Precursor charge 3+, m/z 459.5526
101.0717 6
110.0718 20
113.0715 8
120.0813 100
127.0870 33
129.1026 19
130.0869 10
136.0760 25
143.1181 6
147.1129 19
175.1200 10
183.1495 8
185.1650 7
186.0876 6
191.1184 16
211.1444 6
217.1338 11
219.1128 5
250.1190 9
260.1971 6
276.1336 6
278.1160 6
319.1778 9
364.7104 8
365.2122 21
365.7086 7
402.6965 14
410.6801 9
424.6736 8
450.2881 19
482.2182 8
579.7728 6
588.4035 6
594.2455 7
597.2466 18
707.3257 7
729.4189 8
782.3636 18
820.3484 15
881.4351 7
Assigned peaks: [(120.0813, "immonium F"), (136.0760, "immonium Y"), (175.1200, "y1"), (191.1184, "a2"), (219.1128, "b2"), (482.2182, "y3"), (579.7728, "y8++"), (782.3636, "y5"), (881.4351, "y6")]
Ranked matches:
1. FANYVK[Carboxymethyl]NC[Carbamidomethyl]FR	medium
Neutral mass: 1375.636 Da

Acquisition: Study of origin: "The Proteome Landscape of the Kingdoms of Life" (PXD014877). The sample: organism: Gallus gallus; fraction: high-pH fraction 7. The proteins underwent trypsin digestion. Measured on Q Exactive (HCD).